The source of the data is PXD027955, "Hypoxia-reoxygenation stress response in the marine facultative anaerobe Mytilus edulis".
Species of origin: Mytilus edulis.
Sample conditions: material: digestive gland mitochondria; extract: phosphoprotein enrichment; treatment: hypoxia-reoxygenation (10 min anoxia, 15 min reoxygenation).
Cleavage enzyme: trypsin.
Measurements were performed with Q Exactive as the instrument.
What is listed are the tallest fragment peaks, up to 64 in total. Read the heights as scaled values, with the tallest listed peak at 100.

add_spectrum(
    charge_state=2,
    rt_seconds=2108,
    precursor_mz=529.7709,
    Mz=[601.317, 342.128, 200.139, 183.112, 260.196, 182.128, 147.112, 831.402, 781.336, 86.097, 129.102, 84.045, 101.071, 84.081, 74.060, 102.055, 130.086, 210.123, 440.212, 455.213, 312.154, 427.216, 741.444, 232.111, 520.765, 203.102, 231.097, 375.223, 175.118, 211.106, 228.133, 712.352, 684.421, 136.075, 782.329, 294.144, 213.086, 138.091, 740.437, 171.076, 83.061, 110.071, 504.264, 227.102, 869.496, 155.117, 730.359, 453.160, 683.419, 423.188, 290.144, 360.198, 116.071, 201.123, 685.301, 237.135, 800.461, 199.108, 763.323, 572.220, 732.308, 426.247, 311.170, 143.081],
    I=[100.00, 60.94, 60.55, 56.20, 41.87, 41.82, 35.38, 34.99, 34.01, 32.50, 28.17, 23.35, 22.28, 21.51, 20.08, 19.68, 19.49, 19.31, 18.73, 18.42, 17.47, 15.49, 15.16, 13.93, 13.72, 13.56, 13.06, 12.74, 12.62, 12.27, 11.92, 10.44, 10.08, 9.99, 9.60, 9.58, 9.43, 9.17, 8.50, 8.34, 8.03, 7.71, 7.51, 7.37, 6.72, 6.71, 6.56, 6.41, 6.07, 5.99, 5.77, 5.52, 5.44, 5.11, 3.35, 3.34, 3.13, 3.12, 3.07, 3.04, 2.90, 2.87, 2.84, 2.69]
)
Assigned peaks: 147.112 y1, 260.196 y2, 375.223 y3, 504.264 y4, 601.317 y5, 730.359 y6, 831.402 y7, 228.133 b2, 129.102 y1-H2O, 130.086 y1-NH3, 712.352 y6-H2O, 210.123 b2-H2O, 211.106 b2-NH3, 311.170 b3-H2O, 312.154 b3-NH3, 440.212 b4-H2O, 781.336 b7-H2O, 101.071 a1, 200.139 a2, 520.765 precursor-H2O^2, 183.112 VT-H2O internal, 199.108 EP-CO internal, 201.123 VT internal, 203.102 TE-CO internal, 213.086 TE-H2O internal, 227.102 EP internal, 231.097 TE internal, 342.128 PED internal, 427.216 VTEP internal, 455.213 PEDI internal, 74.060 Imm-T, 84.045 Imm-E-H2O, 84.081 Imm-K-NH3, 86.097 Imm-L/I, 102.055 Imm-E
Match: QVTEPEDIK
Chance of being right: 0.99
Not ruled out: none close
Modifications: none | Formula: C45H75N11O18 | Theoretical neutral mass: 1057.5292 Da | Bond coverage: 7 of 8 | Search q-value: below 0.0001 | Neutral mass: 1057.527 Da